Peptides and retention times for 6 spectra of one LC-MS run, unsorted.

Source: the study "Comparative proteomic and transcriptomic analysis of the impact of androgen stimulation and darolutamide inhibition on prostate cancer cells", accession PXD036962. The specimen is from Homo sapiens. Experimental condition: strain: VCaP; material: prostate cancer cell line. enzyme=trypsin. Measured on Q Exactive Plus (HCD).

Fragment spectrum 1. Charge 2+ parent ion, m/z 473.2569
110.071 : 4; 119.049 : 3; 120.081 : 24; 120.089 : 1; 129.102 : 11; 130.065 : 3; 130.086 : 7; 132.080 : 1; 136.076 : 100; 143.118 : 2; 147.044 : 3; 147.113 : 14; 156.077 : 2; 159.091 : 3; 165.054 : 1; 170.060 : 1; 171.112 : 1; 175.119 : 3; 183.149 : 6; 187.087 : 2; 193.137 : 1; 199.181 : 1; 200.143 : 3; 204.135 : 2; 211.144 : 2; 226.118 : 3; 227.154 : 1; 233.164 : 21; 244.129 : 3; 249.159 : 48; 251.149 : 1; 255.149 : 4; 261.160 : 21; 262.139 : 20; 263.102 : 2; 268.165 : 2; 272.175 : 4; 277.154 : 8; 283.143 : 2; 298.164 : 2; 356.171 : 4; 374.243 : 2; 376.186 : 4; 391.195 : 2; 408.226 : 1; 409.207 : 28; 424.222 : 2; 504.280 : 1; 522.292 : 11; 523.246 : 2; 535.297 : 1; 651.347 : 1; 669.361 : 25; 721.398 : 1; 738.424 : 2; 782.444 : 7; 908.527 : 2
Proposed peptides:
1) YLFLFDK 99%
Assignments: 147.113 y1, 262.139 y2, 409.207 y3, 522.292 y4, 669.361 y5, 782.444 y6, 277.154 b2, 424.222 b3, 129.102 y1-H2O, 130.086 y1-NH3, 244.129 y2-H2O, 391.195 y3-H2O, 504.280 y4-H2O, 651.347 y5-H2O, 249.159 a2, 233.164 LF-CO internal, 261.160 LF internal, 263.102 FD internal, 374.243 LFL internal, 376.186 LFD internal, 408.226 FLF internal, 120.081 imm. F, 136.076 imm. Y
Retention time: 78.9 min

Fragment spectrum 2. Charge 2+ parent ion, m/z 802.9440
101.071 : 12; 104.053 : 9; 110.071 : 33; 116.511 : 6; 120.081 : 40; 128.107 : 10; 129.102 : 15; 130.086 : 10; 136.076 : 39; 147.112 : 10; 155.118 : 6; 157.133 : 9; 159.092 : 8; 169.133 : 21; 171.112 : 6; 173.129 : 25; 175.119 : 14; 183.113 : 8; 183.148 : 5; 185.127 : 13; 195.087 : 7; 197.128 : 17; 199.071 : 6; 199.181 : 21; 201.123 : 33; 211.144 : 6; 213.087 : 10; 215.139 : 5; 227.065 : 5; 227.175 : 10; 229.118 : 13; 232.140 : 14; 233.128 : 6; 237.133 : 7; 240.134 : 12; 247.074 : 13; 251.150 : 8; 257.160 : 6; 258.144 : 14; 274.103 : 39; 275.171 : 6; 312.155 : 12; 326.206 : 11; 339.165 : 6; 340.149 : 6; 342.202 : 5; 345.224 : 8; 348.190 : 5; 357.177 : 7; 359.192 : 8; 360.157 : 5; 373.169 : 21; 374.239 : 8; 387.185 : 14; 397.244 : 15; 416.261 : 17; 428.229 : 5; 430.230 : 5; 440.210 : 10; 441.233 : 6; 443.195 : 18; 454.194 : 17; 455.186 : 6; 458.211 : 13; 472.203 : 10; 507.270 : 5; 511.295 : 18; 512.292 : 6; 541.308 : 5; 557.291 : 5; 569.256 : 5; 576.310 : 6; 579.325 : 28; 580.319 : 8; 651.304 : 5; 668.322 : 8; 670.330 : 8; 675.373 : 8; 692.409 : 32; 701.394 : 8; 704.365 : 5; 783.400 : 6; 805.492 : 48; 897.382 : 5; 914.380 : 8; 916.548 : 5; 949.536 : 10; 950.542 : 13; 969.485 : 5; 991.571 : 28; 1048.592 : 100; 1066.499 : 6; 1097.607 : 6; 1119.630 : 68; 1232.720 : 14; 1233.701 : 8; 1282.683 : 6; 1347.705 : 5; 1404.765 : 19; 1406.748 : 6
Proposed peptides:
1) VTGDLAGWIIYALGR 99%
Assignments: 175.119 y1, 232.140 y2, 345.224 y3, 416.261 y4, 579.325 y5, 692.409 y6, 805.492 y7, 991.571 y8, 1048.592 y9, 1119.630 y10, 1232.720 y11, 1404.765 y13, 201.123 b2, 258.144 b3, 373.169 b4, 557.291 b6, 183.113 b2-H2O, 240.134 b3-H2O, 173.129 a2, 157.133 LA-CO internal, 171.112 LG internal, 185.127 LA internal, 199.181 II-CO internal, 227.175 II internal, 229.118 DL internal, 274.103 TGD internal, 348.190 IYA internal, 357.177 GDLA internal, 387.185 TGDL internal, 428.229 LAGW internal, 136.076 imm. Y, 159.092 imm. W
Retention time: 109.8 min

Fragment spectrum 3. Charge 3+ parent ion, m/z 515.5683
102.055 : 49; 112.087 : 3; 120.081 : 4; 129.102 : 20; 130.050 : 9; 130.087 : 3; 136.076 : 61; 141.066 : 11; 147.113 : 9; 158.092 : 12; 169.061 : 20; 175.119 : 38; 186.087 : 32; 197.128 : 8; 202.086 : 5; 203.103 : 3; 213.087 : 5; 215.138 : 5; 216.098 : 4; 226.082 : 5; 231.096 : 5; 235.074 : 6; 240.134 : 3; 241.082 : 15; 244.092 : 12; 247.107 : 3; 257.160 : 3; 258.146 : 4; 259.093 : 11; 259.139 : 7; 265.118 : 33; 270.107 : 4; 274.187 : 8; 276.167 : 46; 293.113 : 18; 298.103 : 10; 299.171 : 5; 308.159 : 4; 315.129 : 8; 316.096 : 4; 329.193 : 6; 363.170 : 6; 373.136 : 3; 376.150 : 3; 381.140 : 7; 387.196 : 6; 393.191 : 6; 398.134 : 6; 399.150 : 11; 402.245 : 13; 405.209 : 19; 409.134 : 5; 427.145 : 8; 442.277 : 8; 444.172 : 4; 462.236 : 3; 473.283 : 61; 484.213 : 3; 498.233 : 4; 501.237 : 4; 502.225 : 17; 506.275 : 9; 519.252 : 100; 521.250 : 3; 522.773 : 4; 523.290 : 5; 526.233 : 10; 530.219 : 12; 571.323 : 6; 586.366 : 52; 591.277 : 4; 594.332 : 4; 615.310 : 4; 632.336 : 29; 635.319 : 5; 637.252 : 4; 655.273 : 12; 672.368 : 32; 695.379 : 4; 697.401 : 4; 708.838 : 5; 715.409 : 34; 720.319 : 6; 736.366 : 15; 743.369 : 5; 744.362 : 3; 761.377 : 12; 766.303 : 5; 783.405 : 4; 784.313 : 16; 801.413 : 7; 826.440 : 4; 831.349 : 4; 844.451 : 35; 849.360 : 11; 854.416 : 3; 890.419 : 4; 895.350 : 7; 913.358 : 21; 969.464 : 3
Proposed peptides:
1) KSM(ox)YEEEINETR 99%
Assignments: 175.119 y1, 276.167 y2, 405.209 y3, 519.252 y4, 632.336 y5, 761.377 y6, 890.419 y7, 363.170 b3, 526.233 b4, 655.273 b5, 784.313 b6, 913.358 b7, 158.092 y1-NH3, 259.139 y2-NH3, 387.196 y3-H2O, 501.237 y4-H2O, 502.225 y4-NH3, 615.310 y5-NH3, 308.159 y5-NH3++, 743.369 y6-H2O, 299.171 b3-CH4SO, 462.236 b4-CH4SO, 591.277 b5-CH4SO, 720.319 b6-CH4SO, 766.303 b6-H2O, 849.360 b7-CH4SO, 895.350 b7-H2O, 102.055 imm. E, 112.087 imm. R-NH3, 136.076 imm. Y
Retention time: 31.5 min

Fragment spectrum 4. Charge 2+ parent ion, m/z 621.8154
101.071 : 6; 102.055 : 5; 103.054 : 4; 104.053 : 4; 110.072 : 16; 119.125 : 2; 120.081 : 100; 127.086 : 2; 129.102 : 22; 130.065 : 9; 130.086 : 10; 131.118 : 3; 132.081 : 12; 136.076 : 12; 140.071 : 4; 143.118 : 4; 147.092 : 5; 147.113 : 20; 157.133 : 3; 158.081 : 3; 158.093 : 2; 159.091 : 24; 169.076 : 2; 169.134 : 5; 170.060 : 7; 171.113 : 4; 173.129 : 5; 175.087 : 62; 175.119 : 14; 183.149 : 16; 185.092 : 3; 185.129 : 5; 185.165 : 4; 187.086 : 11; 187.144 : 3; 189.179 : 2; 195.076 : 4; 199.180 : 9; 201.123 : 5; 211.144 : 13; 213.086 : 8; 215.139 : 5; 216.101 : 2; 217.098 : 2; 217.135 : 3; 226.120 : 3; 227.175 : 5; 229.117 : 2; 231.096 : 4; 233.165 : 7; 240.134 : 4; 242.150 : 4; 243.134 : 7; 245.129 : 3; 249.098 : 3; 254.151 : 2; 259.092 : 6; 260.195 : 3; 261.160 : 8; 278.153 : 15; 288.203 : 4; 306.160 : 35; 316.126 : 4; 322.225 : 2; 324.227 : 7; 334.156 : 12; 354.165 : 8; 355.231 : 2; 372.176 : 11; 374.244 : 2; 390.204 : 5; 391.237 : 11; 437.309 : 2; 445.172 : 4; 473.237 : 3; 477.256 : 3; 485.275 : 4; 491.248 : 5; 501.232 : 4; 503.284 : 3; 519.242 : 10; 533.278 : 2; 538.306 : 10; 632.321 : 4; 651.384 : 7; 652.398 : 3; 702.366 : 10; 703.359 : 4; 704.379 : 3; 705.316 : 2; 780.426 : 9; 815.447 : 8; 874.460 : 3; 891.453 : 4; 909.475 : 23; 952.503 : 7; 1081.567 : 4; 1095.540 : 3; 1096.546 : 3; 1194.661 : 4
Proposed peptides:
1) FWEELFLMK 99%
Assignments: 147.113 y1, 278.153 y2, 391.237 y3, 538.306 y4, 651.384 y5, 780.426 y6, 909.475 y7, 1095.540 y8, 334.156 b2, 705.316 b5, 129.102 y1-H2O, 130.086 y1-NH3, 891.453 y7-H2O, 306.160 a2, 354.165 EEL-H2O internal, 372.176 EEL internal, 374.244 LFL internal, 390.204 ELF internal, 445.172 WEE internal, 503.284 ELFL internal, 519.242 EELF internal, 102.055 imm. E, 104.053 imm. M, 120.081 imm. F, 159.091 imm. W, 1096.546 y8 isotope
Retention time: 92.4 min

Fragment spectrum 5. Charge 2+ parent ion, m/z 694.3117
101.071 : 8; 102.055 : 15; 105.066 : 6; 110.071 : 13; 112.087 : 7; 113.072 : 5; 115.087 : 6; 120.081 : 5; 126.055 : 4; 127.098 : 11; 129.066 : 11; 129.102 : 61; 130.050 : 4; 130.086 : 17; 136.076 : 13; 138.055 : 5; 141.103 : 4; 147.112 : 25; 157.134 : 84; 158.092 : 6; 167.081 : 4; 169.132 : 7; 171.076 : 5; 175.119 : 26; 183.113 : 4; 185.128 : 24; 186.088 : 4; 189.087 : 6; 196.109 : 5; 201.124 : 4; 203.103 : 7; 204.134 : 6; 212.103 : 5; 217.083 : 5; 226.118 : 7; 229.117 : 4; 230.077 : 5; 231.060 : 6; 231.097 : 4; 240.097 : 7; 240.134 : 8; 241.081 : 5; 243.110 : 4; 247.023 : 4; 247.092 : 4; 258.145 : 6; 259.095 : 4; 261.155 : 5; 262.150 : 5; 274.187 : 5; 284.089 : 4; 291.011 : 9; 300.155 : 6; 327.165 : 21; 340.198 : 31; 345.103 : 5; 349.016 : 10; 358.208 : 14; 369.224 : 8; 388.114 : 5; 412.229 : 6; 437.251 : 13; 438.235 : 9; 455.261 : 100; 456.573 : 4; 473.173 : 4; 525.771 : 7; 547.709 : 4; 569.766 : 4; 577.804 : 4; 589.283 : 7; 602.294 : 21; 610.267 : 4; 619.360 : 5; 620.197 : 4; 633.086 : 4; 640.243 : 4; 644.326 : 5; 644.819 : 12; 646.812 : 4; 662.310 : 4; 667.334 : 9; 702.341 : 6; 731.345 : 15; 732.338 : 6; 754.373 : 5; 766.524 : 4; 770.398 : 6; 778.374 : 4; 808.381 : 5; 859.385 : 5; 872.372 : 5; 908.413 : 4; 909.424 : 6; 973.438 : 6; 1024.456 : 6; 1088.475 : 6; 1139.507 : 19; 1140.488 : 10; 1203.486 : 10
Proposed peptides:
1) AIDDNQEM(ox)PPNK 99%
Assignments: 147.112 y1, 261.155 y2, 358.208 y3, 455.261 y4, 602.294 y5, 731.345 y6, 973.438 y8, 1088.475 y9, 1203.486 y10, 185.128 b2, 300.155 b3, 129.102 y1-H2O, 130.086 y1-NH3, 340.198 y3-H2O, 437.251 y4-H2O, 438.235 y4-NH3, 157.134 a2, 662.310 p-CH4SO++, 345.103 DDN internal, 101.071 imm. Q, 102.055 imm. E
Retention time: 23.0 min

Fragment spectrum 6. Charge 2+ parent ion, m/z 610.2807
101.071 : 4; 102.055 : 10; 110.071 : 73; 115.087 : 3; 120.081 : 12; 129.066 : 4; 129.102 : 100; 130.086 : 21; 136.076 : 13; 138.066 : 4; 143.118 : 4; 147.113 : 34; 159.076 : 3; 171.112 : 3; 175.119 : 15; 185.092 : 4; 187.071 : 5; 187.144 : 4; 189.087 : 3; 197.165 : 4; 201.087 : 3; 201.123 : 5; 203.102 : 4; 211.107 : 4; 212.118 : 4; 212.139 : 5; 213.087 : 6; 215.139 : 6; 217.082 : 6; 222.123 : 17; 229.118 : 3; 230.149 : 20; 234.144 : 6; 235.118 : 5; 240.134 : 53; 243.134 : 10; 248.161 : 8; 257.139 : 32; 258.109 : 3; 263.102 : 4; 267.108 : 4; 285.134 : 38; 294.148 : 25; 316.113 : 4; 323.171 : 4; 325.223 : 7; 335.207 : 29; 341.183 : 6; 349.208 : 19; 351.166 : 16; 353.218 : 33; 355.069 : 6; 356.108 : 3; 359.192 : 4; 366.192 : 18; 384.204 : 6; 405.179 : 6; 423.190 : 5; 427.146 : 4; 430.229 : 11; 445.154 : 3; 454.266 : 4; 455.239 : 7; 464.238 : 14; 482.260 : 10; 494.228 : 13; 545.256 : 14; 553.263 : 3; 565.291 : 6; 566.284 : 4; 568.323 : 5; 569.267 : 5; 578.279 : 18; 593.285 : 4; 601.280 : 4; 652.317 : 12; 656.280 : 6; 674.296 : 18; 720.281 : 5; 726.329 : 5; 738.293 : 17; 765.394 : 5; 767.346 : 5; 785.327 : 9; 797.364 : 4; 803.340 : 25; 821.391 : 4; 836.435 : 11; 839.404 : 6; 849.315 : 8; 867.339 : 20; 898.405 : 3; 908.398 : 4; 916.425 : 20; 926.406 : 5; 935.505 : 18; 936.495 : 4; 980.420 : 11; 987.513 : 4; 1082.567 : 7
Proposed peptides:
1) (pyro)-QKLEEDAEM(ox)K 99%
Assignments: 147.113 y1, 294.148 y2, 423.190 y3, 494.228 y4, 738.293 y6, 867.339 y7, 980.420 y8, 240.134 b2, 353.218 b3, 482.260 b4, 726.329 b6, 797.364 b7, 926.406 b8, 129.102 y1-H2O, 130.086 y1-NH3, 230.149 y2-CH4SO, 359.192 y3-CH4SO, 405.179 y3-H2O, 430.229 y4-CH4SO, 545.256 y5-CH4SO, 674.296 y6-CH4SO, 720.281 y6-H2O, 803.340 y7-CH4SO, 916.425 y8-CH4SO, 222.123 b2-H2O, 335.207 b3-H2O, 908.398 b8-H2O, 212.139 a2, 325.223 a3, 454.266 a4, 578.279 p-CH4SO++, 316.113 EDA internal, 445.154 EEDA internal, 101.071 imm. Q, 102.055 imm. E
Retention time: 38.4 min